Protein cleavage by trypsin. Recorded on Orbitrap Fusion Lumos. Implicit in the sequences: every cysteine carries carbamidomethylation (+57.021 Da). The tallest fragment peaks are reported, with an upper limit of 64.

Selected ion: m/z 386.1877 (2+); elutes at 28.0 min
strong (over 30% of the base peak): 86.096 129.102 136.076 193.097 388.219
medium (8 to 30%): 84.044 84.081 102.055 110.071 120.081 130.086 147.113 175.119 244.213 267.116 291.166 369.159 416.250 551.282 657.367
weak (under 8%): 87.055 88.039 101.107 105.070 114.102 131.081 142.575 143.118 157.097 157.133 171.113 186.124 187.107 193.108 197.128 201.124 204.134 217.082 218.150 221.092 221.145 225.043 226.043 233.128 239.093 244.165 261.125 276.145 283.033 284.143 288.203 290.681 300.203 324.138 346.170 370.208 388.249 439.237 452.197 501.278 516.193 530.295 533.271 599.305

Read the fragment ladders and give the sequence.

The precursor appears at m/z 386.1877 with charge 2+; its neutral mass is 770.361 Da.

Beginning at water plus a proton (19.018), read the y ions from the C-terminus:
y1 147.113: +128.095 = K
y2 204.134: +57.021 = G
y3 291.166: +87.032 = S
y4 388.219: +97.053 = P
y5 551.282: +163.063 = Y
Intact peptide (MH+) less the final y ion: 220.09 = perhaps G + Y (order unknown)

Partial sequence: [220.09]YPSGK.

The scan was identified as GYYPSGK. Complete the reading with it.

Gap 220.09 -> GY (220.085)
Total: 770.360 Da calculated, 770.361 Da from the precursor.

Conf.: 0.99
Marked peaks:
- 84.081: immonium K-17
- 101.107: immonium K
- 129.102: y1-18
- 130.086: y1-17
- 136.076: immonium Y
- 147.113: y1
- 186.124: y2-18
- 187.107: y2-17
- 193.097: a2
- 204.134: y2
- 221.092: b2
- 233.128: internal YP-28
- 261.125: internal YP
- 276.145: y5(2+)
- 291.166: y3
- 370.208: y4-18
- 388.219: y4
- 533.271: y5-18
- 551.282: y5